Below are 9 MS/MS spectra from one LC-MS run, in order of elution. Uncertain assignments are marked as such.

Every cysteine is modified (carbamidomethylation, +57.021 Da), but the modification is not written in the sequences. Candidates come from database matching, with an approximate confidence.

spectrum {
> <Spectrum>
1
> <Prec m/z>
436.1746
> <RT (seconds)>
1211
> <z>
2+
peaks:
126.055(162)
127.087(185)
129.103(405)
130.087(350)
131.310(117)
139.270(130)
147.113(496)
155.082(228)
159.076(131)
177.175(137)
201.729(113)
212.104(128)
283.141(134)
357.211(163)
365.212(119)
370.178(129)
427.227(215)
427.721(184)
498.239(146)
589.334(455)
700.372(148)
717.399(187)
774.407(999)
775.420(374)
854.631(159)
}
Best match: no reliable match

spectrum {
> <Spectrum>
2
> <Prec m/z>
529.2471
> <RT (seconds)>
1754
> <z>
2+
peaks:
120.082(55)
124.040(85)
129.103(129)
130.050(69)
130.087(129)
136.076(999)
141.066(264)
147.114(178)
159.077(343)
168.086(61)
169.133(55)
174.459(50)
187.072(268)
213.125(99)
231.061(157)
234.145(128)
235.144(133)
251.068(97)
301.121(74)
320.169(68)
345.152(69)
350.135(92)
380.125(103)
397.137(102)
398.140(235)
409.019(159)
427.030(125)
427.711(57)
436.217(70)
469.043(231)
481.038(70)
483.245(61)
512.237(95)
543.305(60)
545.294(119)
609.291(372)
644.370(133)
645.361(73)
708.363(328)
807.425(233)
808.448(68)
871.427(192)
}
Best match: GEYVDM(ox)ISK (80%)
Fragment annotation: y1 at 147.114 | y2 at 234.145 | y5 at 609.291 | y6 at 708.363 | y7 at 871.427 | y7^2+ at 436.217 | b2 at 187.072 | b3 at 350.135 | y1-H2O at 129.103 | y1-NH3 at 130.087 | y5-CH4SO at 545.294 | y7-CH4SO at 807.425 | a2 at 159.077 | imm(Y) at 136.076

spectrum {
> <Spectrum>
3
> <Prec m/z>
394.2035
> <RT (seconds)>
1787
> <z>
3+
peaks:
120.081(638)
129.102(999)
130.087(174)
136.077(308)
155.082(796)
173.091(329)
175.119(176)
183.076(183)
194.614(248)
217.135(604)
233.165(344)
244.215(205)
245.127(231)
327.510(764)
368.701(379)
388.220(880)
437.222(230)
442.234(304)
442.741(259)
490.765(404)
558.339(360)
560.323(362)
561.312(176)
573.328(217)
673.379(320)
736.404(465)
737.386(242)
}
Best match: EAPFGYKPGSK (90%)
Modified residues: none
Fragment annotation: y4 at 388.220 | y4^2+ at 194.614 | y7 at 736.404 | y7^2+ at 368.701 | y8^2+ at 442.234 | y9^2+ at 490.765 | y9^3+ at 327.510 | y1-H2O at 129.102 | y1-NH3 at 130.087 | b2-H2O at 183.076 | a2 at 173.091 | int PG at 155.082 | int PF-CO at 217.135 | int PF at 245.127 | imm(F) at 120.081 | imm(Y) at 136.077

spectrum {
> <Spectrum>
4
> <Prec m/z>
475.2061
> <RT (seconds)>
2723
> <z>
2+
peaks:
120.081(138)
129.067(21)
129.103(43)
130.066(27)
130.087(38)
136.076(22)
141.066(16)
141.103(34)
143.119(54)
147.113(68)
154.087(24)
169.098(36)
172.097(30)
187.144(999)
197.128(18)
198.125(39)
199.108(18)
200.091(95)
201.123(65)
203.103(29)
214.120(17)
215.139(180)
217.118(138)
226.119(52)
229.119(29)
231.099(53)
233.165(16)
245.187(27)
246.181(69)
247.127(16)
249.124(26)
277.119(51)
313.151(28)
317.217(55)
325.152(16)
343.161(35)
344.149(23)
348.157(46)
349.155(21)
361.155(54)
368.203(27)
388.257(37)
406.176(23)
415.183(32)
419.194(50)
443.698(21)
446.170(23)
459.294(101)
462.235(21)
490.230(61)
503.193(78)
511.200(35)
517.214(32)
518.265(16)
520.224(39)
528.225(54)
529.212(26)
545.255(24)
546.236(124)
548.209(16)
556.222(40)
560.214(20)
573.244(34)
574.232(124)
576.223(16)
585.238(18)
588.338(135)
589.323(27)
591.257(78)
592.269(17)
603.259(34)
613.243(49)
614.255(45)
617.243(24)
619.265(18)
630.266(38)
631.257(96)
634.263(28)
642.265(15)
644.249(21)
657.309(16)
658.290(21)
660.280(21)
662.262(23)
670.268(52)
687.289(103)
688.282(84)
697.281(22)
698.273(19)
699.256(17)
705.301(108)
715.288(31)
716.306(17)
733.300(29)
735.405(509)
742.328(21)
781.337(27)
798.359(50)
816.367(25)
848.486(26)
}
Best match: none found
Several fragments fit a peptide of similar m/z: TLFEAAAVK (2+), giving y1 at 147.113 | b2 at 215.139 | y2 at 246.181 | y3 at 317.217 | y4 at 388.257 | y5 at 459.294 | y6 at 588.338 | y7 at 735.405 | y8 at 848.486

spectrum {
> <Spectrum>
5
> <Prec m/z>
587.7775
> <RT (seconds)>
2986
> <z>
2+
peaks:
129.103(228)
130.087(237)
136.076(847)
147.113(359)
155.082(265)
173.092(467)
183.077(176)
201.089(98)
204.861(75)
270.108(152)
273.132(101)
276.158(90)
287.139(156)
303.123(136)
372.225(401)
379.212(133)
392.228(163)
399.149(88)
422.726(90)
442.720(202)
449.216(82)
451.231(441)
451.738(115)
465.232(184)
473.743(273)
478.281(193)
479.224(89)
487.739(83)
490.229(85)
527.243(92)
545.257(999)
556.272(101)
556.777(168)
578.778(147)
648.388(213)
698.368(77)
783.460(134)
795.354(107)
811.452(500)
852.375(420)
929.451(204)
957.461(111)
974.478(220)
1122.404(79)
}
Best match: no peptide assigned
Several fragments fit a peptide of similar m/z: AGIHVIGYVGSYPGDEK (3+), giving y1 at 147.113 | y2 at 276.158 | b4 at 379.212 | b5 at 478.281 | y5 at 545.257 | y7 at 795.354 | y8 at 852.375

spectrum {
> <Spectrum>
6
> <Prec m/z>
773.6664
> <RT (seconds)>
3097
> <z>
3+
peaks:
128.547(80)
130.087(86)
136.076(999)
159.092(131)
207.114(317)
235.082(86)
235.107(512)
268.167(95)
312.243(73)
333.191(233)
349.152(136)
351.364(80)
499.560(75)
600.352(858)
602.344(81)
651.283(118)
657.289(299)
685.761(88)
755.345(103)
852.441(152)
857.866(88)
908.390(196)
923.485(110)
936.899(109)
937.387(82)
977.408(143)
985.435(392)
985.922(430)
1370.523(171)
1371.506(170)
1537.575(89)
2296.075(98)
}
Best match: unknown

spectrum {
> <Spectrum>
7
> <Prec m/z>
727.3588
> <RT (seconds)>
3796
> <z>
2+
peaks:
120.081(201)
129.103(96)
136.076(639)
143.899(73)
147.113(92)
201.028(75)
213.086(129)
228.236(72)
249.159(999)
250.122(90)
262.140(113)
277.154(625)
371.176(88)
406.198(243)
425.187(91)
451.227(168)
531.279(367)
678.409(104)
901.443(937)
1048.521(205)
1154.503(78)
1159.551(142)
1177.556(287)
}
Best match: YIEFPCLPEGTK (85%)
Modified residues: only the fixed ones
Fragment annotation: y1 at 147.113 | y5 at 531.279 | y8 at 901.443 | y8^2+ at 451.227 | y9 at 1048.521 | y10 at 1177.556 | b2 at 277.154 | b3 at 406.198 | y1-H2O at 129.103 | y10-H2O at 1159.551 | a2 at 249.159 | int PCL at 371.176 | imm(F) at 120.081 | imm(Y) at 136.076

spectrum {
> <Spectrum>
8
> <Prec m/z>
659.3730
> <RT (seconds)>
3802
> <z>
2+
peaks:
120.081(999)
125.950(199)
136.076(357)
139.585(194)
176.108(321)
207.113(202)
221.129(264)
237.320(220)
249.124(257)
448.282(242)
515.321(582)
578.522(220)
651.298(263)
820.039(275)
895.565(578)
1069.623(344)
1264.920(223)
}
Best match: FTSSPLGIPALSK (80%)
Fragment annotation: y5 at 515.321 | y9 at 895.565 | y9^2+ at 448.282 | y11 at 1069.623 | b2 at 249.124 | a2 at 221.129 | imm(F) at 120.081

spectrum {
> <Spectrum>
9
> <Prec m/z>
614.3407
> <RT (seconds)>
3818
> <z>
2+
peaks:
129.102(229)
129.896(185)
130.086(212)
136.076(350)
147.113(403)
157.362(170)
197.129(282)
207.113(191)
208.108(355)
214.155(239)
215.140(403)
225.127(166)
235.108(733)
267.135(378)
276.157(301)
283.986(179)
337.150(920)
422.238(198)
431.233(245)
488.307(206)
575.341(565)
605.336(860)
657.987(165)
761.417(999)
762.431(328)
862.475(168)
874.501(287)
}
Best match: QPQIWSLVEK (98%)
Modified residues: none
Fragment annotation: y1 at 147.113 | y2 at 276.157 | y4 at 488.307 | y5 at 575.341 | y6 at 761.417 | y7 at 874.501 | y1-H2O at 129.102 | y1-NH3 at 130.086 | b2-H2O at 208.108 | b3-NH3 at 337.150 | precursor-H2O^2+ at 605.336

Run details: The study's record names Lathyrus oleraceus and Aspergillus oryzae RIB40. Sample conditions: material: aqueous extract of colonized pea; time: 7 days; medium: whole yellow pea (solid-state fermentation). Proteins were cut into peptides with trypsin. What were the spectra measured on? Orbitrap Exploris 480.